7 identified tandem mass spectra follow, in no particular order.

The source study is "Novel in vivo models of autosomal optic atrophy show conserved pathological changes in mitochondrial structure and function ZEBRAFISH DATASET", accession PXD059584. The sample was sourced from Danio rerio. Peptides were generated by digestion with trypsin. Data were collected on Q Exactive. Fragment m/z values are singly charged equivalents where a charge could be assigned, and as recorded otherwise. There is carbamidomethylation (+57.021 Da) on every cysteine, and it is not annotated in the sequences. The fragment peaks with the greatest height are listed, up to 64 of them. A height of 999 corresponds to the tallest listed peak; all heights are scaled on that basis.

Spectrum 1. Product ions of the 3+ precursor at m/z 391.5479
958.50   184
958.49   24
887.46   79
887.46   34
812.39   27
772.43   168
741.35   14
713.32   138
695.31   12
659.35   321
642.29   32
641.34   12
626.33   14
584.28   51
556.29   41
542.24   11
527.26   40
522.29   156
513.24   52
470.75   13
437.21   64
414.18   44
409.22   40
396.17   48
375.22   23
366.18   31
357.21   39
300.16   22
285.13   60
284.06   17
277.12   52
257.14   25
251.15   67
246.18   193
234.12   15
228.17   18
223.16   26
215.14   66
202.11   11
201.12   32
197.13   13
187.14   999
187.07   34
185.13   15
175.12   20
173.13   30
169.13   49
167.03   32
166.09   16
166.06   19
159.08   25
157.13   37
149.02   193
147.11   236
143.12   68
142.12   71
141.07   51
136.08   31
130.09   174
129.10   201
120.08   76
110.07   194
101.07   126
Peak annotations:
- y_1 +K, 147.11
- y_2 +V, 246.18
- y_3 +E, 375.22
- y_4 +F, 522.29
- y_5 +H, 659.35
- y_6 +L, 772.43
- y_7 +D, 887.46
- y_8 +A, 958.50
- b_2 +TI, 215.14
- y_1-H2O, 129.10
- y_1-NH3, 130.09
- y_2-H2O, 228.17
- y_3-H2O, 357.21
- y_5-H2O, 641.34
- y_8-H2O 2+, 470.75
- b_2-H2O, 197.13
- a_2, 187.14
- internal IA-CO, 157.13
- internal AD-CO, 159.08
- internal IA, 185.13
- internal AD, 187.07
- internal LH-CO, 223.16
- internal LH, 251.15
- internal HF-CO, 257.14
- internal FE, 277.12
- internal HF, 285.13
- internal IAD, 300.16
- internal DLH, 366.18
- internal HFE-H2O, 396.17
- internal HFE, 414.18
- internal ADLH, 437.21
- internal DLHF, 513.24
- internal LHFE, 527.26
- immonium H, 110.07
- immonium F, 120.08
Peptide call: TIADLHFEVK, high
PTMs: none
Error: -1.6 ppm
Protein match: Titin isoform X1 (ttn.1, A0AC58GHJ4)
Residues: 14948-14957
Species: Danio rerio
Measured neutral mass: 1171.622 Da

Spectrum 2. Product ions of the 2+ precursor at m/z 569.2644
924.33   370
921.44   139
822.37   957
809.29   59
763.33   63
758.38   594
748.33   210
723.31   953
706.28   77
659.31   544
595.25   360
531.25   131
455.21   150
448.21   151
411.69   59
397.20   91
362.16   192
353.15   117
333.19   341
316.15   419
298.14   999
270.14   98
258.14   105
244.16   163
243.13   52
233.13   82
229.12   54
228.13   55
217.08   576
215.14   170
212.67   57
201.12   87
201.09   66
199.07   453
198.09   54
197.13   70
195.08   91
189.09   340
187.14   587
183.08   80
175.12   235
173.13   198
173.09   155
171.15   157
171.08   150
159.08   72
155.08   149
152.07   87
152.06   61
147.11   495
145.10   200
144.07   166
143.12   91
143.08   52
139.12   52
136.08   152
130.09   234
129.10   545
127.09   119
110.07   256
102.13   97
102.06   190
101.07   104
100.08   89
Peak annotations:
- y_1 +R, 175.12
- y_3 +GT, 333.19
- y_4 +D, 448.21
- y_5 +M(ox), 595.25
- y_6 +Q, 723.31
- y_6 2+, 362.16
- y_7 +V, 822.37
- y_7 2+, 411.69
- y_8 +V, 921.44
- b_2 +DT, 217.08
- b_3 +V, 316.15
- y_5-CH4SO, 531.25
- y_6-CH4SO, 659.31
- y_6-NH3, 706.28
- y_6-H2O 2+, 353.15
- y_7-CH4SO, 758.38
- b_2-H2O, 199.07
- b_3-H2O, 298.14
- b_4-H2O, 397.20
- a_2, 189.09
- internal GT, 159.08
- internal TV-CO, 173.13
- internal TV, 201.12
- internal VQ, 228.13
- immonium Q, 101.07
Peptide call: DTVVQM(ox)DGTR, high
PTMs: oxidation on M6
Error: +0.9 ppm
Protein match: Uncharacterized protein myh14 isoform X1 (myh14, A0A8M2B482)
Residues: 219-228
Species: Danio rerio
Measured neutral mass: 1136.514 Da

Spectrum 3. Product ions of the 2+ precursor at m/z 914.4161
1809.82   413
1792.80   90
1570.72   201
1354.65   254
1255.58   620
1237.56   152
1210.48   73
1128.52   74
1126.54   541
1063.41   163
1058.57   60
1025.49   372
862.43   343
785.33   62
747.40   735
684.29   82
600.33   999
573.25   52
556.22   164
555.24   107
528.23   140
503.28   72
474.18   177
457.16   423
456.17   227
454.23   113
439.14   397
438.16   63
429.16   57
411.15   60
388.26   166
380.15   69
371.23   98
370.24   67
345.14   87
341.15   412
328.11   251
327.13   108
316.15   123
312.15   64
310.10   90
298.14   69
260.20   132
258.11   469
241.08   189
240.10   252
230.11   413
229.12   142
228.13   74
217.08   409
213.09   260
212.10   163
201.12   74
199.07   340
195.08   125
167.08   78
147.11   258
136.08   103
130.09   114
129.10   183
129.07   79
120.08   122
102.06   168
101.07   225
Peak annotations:
- y_1 +K, 147.11
- y_2 +I, 260.20
- y_3 +Q, 388.26
- y_4 +D, 503.28
- y_5 +P, 600.33
- y_6 +F, 747.40
- y_7 +D, 862.43
- y_8 +Y, 1025.49
- y_9 +T, 1126.54
- y_10 +E, 1255.58
- y_11 +V, 1354.65
- y_13 +SE, 1570.72
- b_2 +QE, 258.11
- b_3 +S, 345.14
- b_4 +E, 474.18
- b_5 +V, 573.25
- y_1-H2O, 129.10
- y_1-NH3, 130.09
- y_3-H2O, 370.24
- y_3-NH3, 371.23
- y_10-H2O, 1237.56
- b_2-H2O, 240.10
- b_2-NH3, 241.08
- b_3-H2O, 327.13
- b_3-NH3, 328.11
- b_4-H2O, 456.17
- b_4-NH3, 457.16
- b_5-H2O, 555.24
- b_5-NH3, 556.22
- b_6-H2O, 684.29
- b_7-H2O, 785.33
- b_9-H2O, 1063.41
- b_10-H2O, 1210.48
- a_1, 101.07
- a_2, 230.11
- internal ES-H2O, 199.07
- internal EV-CO, 201.12
- internal PD, 213.09
- internal ES, 217.08
- internal EV, 229.12
- internal SEV-H2O, 298.14
- internal SEV, 316.15
- internal PDQ, 341.15
- internal TYD, 380.15
- internal PDQI, 454.23
- immonium E, 102.06
- immonium F, 120.08
- immonium Y, 136.08
Peptide call: QESEVETYDFPDQIK, high
PTMs: none
Error: -1.9 ppm
Protein match: Ras-related protein rab7-like (zgc:100918, Q641M4)
Residues: 176-190
Species: Danio rerio
Measured neutral mass: 1826.818 Da

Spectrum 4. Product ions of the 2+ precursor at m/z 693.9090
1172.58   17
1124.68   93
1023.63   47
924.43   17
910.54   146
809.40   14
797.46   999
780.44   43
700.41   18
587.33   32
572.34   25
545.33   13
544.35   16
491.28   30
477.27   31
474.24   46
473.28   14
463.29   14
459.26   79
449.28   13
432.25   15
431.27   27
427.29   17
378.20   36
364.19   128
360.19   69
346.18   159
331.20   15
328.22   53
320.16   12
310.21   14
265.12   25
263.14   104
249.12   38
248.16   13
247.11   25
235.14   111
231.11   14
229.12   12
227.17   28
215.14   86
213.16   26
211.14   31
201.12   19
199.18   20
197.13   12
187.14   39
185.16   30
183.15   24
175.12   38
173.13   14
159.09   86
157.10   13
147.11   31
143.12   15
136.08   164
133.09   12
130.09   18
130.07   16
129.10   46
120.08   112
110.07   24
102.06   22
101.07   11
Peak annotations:
- y_1 +R, 175.12
- y_4 +ANN, 474.24
- y_5 +L, 587.33
- y_6 +L, 700.41
- y_7 +P, 797.46
- y_8 +L, 910.54
- y_9 +L, 1023.63
- y_10 +T, 1124.68
- b_2 +VY, 263.14
- b_3 +T, 364.19
- b_4 +L, 477.27
- y_7-NH3, 780.44
- b_3-H2O, 346.18
- b_4-H2O, 459.26
- b_5-H2O, 572.34
- a_2, 235.14
- a_4, 449.28
- internal LP-CO, 183.15
- internal TL-CO, 187.14
- internal TL-H2O, 197.13
- internal LL-CO, 199.18
- internal LP, 211.14
- internal TL, 215.14
- internal LL, 227.17
- internal YT-H2O, 247.11
- internal YT, 265.12
- internal TLL-H2O, 310.21
- internal TLL, 328.22
- internal YTL-H2O, 360.19
- internal YTL, 378.20
- internal YTLL, 491.28
- immonium Y, 136.08
Peptide call: VYTLLPLLANNR, high
PTMs: none
Error: +0.3 ppm
Protein match: S-arrestin (saga, Q6NUV2)
Residues: 272-283
Species: Danio rerio
Measured neutral mass: 1385.803 Da

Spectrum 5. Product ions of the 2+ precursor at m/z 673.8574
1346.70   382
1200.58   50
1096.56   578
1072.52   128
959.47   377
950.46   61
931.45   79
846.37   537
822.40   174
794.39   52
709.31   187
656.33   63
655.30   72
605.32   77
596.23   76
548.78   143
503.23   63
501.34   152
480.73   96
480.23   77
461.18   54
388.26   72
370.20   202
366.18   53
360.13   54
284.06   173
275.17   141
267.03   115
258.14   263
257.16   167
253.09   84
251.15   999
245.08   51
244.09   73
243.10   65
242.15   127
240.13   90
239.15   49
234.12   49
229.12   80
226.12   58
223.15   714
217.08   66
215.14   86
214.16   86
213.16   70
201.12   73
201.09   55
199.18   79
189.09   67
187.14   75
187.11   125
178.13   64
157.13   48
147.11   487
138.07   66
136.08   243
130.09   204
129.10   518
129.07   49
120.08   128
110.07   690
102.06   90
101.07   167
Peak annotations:
- y_1 +K, 147.11
- y_2 +Q, 275.17
- y_3 +L, 388.26
- y_4 +L, 501.34
- y_9, 1096.56
- y_9 2+, 548.78
- y_10 2+ +L, 605.32
- b_2 +HL, 251.15
- b_4 +HD, 503.23
- b_6 2+ +VE, 366.18
- b_7 +D, 846.37
- b_8 +L, 959.47
- b_8 2+, 480.23
- b_9 +L, 1072.52
- b_10 +Q, 1200.58
- y_1-H2O, 129.10
- y_1-NH3, 130.09
- y_2-H2O, 257.16
- y_2-NH3, 258.14
- b_3-H2O, 370.20
- a_2, 223.15
- precursor, 1346.70
- internal VE-CO, 201.12
- internal ED-CO, 217.08
- internal VE, 229.12
- internal LQ, 242.15
- internal ED, 245.08
- internal HD, 253.09
- immonium Q, 101.07
- immonium E, 102.06
- immonium H, 110.07
Peptide call: HLHDVEDLLQK, high
PTMs: none
Error: +0.9 ppm
Protein match: Spectrin beta chain (sptbn2, A0AB32TRJ9)
Residues: 562-572
Species: Danio rerio
Measured neutral mass: 1345.700 Da

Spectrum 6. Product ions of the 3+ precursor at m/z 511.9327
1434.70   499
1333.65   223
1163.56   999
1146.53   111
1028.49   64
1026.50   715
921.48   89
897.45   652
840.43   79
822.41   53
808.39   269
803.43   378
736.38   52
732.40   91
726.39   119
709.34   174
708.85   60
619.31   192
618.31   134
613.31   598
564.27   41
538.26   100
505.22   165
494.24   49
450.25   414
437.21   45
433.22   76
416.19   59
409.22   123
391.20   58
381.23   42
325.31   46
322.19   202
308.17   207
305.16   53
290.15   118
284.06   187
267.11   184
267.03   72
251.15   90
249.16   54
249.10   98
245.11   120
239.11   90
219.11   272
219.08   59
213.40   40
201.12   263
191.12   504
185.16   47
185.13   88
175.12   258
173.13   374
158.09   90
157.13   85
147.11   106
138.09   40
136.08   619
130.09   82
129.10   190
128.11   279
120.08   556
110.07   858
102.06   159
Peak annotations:
- y_1 +R, 175.12
- y_2 +F, 322.19
- y_3 +Q, 450.25
- y_4 +Y, 613.31
- y_5 +I, 726.39
- y_6 +N, 840.43
- y_7 +G, 897.45
- y_8 +E, 1026.50
- y_9 +H, 1163.56
- y_11 +GL, 1333.65
- y_12 +T, 1434.70
- b_2 +VT, 201.12
- b_8, 808.39
- b_9 +I, 921.48
- y_1-NH3, 158.09
- y_2-NH3, 305.16
- y_3-NH3, 433.22
- y_9-NH3, 1146.53
- y_12-H2O 2+, 708.85
- y_12-NH3 2+, 709.34
- a_2, 173.13
- internal HE-CO, 239.11
- internal HE-H2O, 249.10
- internal LH, 251.15
- internal HE, 267.11
- internal GLH, 308.17
- internal TGLH, 409.22
- internal GLHE, 437.21
- immonium E, 102.06
- immonium H, 110.07
- immonium F, 120.08
- immonium Y, 136.08
Peptide call: VTGLHEGNIYQFR, high
PTMs: none
Error: +1.8 ppm
Protein match: Titin isoform X1 (ttn.1, A0AC58GHJ4)
Residues: 23644-23656
Species: Danio rerio
Measured neutral mass: 1532.776 Da

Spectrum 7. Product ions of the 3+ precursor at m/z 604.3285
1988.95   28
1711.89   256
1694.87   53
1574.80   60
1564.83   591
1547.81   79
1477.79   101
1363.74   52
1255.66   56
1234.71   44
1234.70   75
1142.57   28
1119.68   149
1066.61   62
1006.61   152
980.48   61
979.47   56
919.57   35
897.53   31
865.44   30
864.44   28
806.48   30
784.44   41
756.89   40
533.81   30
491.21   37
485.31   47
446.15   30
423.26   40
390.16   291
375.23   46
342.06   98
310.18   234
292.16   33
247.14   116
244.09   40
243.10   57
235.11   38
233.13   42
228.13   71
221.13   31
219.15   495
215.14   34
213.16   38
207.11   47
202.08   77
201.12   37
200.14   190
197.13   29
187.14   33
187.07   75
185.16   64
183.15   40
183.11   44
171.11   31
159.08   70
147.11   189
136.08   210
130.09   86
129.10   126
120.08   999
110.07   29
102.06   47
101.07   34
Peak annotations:
- y_1 +K, 147.11
- y_2 +Y, 310.18
- y_3 +I, 423.26
- y_6 +NRL, 806.48
- y_7 +L, 919.57
- y_8 +S, 1006.61
- y_9 +L, 1119.68
- y_10 +D, 1234.71
- y_11 +E, 1363.74
- y_12 +N, 1477.79
- y_13 +S, 1564.83
- y_14 +F, 1711.89
- b_2 +VF, 247.14
- y_1-H2O, 129.10
- y_1-NH3, 130.09
- y_2-H2O, 292.16
- y_13-NH3, 1547.81
- y_14-NH3, 1694.87
- a_2, 219.15
- internal LS-H2O, 183.11
- internal LN-CO, 200.14
- internal LS, 201.12
- internal SN, 202.08
- internal FS-CO, 207.11
- internal LN, 228.13
- internal FS, 235.11
- internal NE, 244.09
- internal SNED, 446.15
- immonium E, 102.06
- immonium F, 120.08
- immonium Y, 136.08
Peptide call: VFSNEDLSLNRLIYK, high
PTMs: none
Error: +0.6 ppm
Protein match: Chondroitin sulfate proteoglycan 4 isoform X1 (cspg4, A0AC58IX25)
Residues: 955-969
Species: Danio rerio
Measured neutral mass: 1809.964 Da